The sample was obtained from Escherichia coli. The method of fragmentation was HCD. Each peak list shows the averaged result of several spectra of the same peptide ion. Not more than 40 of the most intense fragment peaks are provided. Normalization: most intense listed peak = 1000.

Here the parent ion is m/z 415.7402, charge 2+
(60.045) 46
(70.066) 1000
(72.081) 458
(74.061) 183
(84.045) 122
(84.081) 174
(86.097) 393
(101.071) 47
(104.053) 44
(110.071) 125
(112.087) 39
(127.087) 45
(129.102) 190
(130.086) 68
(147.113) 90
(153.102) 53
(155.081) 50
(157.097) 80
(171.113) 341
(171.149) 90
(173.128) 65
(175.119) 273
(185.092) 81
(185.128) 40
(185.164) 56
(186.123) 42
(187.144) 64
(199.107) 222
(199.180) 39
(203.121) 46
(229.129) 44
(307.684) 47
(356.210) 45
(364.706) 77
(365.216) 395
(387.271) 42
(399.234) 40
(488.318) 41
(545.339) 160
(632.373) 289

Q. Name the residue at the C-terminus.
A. R = arginine.

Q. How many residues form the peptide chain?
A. It has 8 residues.

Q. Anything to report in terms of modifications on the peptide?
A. The answer is no.

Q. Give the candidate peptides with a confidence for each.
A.
  TPSGTLVR (0.99)

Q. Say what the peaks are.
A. imm S = 60.05, imm P = 70.07, imm V = 72.08, a1 = 74.06, imm L/I = 86.10, imm R-17 = 112.09, int(PS-28) = 157.10, a2 = 171.11, y1 = 175.12, int(PS) = 185.09, b2 = 199.11, y6-18^2 = 307.68, y7-18^2 = 356.21, y7^2 = 365.22, y3 = 387.27, y4 = 488.32, y5 = 545.34, y6 = 632.37

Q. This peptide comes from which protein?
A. tRNA-dihydrouridine(16) synthase (dusC, P33371), residues 59 to 66.

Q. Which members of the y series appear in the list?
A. y1, y3, y4, y5, y6 and y7.